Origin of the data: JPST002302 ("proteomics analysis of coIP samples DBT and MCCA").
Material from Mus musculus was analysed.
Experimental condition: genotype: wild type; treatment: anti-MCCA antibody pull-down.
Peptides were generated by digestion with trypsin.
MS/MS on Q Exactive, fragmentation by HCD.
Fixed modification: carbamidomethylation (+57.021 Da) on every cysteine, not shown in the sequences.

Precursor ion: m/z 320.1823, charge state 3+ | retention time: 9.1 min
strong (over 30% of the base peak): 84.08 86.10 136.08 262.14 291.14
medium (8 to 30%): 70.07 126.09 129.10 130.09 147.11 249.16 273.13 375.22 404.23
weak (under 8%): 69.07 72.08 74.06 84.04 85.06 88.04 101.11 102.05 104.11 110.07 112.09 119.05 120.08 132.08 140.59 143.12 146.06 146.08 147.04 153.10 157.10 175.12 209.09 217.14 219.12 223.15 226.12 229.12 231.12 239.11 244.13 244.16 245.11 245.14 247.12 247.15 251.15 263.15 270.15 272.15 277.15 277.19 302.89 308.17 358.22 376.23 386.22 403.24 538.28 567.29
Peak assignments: 147.11 y1, 74.06 y1^2, 262.14 y2, 375.22 y3, 538.28 y4, 308.17 b2, 129.10 y1-H2O, 130.09 y1-NH3, 244.13 y2-H2O, 245.11 y2-NH3, 291.14 b2-NH3, 146.08 b2-NH3^2, 403.24 b3-H2O, 404.23 b3-NH3, 567.29 b4-NH3, 143.12 a1, 223.15 int. HI-CO, 229.12 int. ID, 249.16 int. IY-CO, 251.15 int. HI, 277.15 int. IY, 84.08 immonium K-NH3, 86.10 immonium L/I, 88.04 immonium D, 101.11 immonium K, 110.07 immonium H, 136.08 immonium Y
Rank 1: (ac)-KHIYIDK
Probability: 45%
Lower-ranked matches: K(ac)HIYIDK, probability 40%
Positional isomers that this scan does not fully resolve.
Protein's organism: Mus musculus